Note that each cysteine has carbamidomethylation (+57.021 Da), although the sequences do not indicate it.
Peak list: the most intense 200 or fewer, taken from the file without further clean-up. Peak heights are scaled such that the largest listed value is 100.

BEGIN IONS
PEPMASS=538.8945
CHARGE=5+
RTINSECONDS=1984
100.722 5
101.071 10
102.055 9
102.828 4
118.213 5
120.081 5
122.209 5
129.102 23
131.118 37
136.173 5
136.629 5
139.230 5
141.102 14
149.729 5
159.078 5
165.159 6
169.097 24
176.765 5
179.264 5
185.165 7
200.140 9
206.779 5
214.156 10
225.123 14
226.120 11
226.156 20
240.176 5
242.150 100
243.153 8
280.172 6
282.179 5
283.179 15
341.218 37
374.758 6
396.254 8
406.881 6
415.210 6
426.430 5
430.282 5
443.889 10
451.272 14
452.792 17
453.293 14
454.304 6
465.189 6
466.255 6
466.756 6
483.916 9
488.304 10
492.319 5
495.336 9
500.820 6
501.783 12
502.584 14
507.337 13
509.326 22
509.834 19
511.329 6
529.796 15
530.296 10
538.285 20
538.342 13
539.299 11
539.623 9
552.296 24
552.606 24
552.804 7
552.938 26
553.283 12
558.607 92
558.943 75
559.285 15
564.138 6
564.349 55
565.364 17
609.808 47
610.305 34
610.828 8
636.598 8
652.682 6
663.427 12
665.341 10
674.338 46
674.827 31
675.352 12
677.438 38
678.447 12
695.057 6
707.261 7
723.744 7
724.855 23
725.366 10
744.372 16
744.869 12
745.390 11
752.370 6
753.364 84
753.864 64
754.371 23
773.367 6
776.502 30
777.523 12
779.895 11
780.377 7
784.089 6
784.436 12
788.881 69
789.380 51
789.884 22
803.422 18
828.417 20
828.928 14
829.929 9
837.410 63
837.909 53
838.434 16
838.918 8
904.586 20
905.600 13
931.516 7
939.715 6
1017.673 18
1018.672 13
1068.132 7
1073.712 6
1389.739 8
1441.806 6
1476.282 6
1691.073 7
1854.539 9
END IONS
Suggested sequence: LQVLGPKPALPAGTEDTAKEDAANRK - firm, 99%
Formula: C116H196N34O39
Precursor error: -1.4 ppm
Explained intensity: 58%
Cleavages seen: 15 of 25
Source protein: Gelsolin (GSN, P06396)
Species: Homo sapiens
Order taken from the database: L1-Q2, P6-A9, T17-A18, K19-D21, A23-K26
What each peak is: 101.071 immonium Q; 102.055 immonium E; 129.102 y1-H2O; 141.102 internal-PA-CO; 159.078 internal-GT; 169.097 internal-PA; 200.140 internal-AK; 214.156 a2; 225.123 b2-NH3; 226.120 internal-PAG; 226.156 internal-PK; 242.150 b2; 243.153 b2 13C; 280.172 y5 2+; 283.179 internal-GPK; 341.218 b3; 406.881 y11 3+; 452.792 b9 2+; 453.293 b9 2+ 13C; 454.304 b4; 466.255 y8 2+; 466.756 y8 2+ 13C; 488.304 y4; 500.820 b10-NH3 2+; 502.584 y14 3+; 509.326 b10 2+; 511.329 b5; 552.296 y10 2+; 558.607 y16 3+; 558.943 y16 3+ 13C; 609.808 y11 2+; 610.305 y11 2+ 13C; 674.338 y12 2+; 724.855 y13 2+; 744.372 y14-H2O 2+; 744.869 y14-H2O 2+ 13C; 753.364 y14 2+; 753.864 y14 2+ 13C; 754.371 y14 2+ 13C2; 779.895 y15-H2O 2+; 780.377 y15-NH3 2+; 784.089 y23 3+; 788.881 y15 2+; 789.380 y15 2+ 13C; 789.884 y15 2+ 13C2; 828.417 y16-H2O 2+; 837.410 y16 2+; 837.909 y16 2+ 13C; 931.516 y8

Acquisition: Sample: Homo sapiens. Note that fragmentation was by HCD.